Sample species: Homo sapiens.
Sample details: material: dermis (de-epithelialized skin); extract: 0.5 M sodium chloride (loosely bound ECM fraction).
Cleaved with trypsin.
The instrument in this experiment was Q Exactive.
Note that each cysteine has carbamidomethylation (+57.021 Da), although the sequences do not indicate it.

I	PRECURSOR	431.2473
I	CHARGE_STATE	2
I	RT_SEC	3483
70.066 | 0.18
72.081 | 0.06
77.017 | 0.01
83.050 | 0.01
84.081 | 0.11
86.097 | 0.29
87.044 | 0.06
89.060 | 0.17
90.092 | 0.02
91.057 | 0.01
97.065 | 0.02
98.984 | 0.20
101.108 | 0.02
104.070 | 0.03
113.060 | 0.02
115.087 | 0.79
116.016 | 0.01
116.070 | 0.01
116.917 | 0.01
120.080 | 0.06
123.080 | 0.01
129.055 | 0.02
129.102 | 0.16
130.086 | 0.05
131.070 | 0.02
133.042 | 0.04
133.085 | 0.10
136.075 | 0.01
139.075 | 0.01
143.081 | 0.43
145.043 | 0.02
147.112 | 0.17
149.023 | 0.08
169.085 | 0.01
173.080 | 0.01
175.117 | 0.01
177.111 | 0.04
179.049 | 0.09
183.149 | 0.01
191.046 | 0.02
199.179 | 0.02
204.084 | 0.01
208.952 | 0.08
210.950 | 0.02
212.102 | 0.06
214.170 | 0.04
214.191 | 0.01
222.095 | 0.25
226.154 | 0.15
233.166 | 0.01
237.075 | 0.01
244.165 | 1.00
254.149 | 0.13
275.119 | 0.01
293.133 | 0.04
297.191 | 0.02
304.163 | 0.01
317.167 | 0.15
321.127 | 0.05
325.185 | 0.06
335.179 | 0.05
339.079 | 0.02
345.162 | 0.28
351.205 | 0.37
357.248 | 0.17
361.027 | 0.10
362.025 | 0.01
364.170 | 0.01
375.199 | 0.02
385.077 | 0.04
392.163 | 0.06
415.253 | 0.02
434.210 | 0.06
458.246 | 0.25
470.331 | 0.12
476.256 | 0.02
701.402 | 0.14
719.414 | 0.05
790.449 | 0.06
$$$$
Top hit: AAMALEKK
Probability: 95%
Modifications: none
Molecular formula: C37H68N10O11S
Theoretical neutral mass: 860.4790 Da
Intensity explained: 45%
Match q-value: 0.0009
Protein's organism: Homo sapiens
Order not shown by the fragments: M3-A4, E6-K7
Interpreted peaks:
mz,ion
147.11,y1 +K
719.41,y6
790.45,y7 +A
143.08,b2 +AA
345.16,b4 +MA
458.25,b5 +L
129.10,y1-H2O
130.09,y1-NH3
701.40,y6-H2O
351.21,y6-H2O++
115.09,a2
317.17,a4
84.08,Imm-K-NH3
86.10,Imm-L/I
101.11,Imm-K